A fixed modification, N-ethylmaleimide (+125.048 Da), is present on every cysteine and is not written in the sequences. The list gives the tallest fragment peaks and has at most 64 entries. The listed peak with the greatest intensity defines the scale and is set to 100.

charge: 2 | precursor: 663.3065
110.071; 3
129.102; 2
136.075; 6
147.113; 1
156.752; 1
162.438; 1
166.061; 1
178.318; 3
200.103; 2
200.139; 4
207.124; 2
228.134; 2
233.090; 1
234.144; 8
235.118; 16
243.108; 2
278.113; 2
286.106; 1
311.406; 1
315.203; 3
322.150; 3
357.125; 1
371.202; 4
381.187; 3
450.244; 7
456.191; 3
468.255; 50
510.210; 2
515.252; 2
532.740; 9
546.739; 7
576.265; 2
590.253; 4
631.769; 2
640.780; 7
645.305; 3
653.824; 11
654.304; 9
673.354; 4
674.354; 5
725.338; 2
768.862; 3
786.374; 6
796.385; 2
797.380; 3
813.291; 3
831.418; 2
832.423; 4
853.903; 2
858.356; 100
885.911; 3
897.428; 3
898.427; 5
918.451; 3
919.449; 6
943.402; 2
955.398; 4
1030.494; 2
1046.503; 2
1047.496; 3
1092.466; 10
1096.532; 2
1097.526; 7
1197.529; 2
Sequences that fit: {"CQVMRDPHSK": "98%"}
Modifications: only the fixed ones
Molecular formula: C54H88N18O17S2
Mass error: -2.4 ppm
Bond coverage: 6 of 9
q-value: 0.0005
Residues whose order the peaks leave open: C1-Q2, M4-D6
Annotation: 147.11 (y1), 234.14 (y2), 371.20 (y3), 468.26 (y4), 357.13 (b2), 456.19 (b3), 858.36 (b6), 1092.47 (b8), 546.74 (b8²⁺), 590.25 (b9²⁺), 129.10 (y1-H2O), 450.24 (y4-H2O), 654.30 (precursor-H2O²⁺), 200.14 (int. QV-CO), 207.12 (int. PH-CO), 228.13 (int. QV), 235.12 (int. PH), 322.15 (int. PHS), 110.07 (imm(H))

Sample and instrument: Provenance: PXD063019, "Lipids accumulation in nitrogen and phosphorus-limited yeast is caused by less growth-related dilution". Species listed for the study: Yarrowia lipolytica and Rhodotorula toruloides. Recorded for this sample: strain: IFO0880; material: cells; method: label-free data-dependent acquisition, Orbitrap Fusion Lumos. Protease for the digest: trypsin. Spectra were acquired by HCD fragmentation.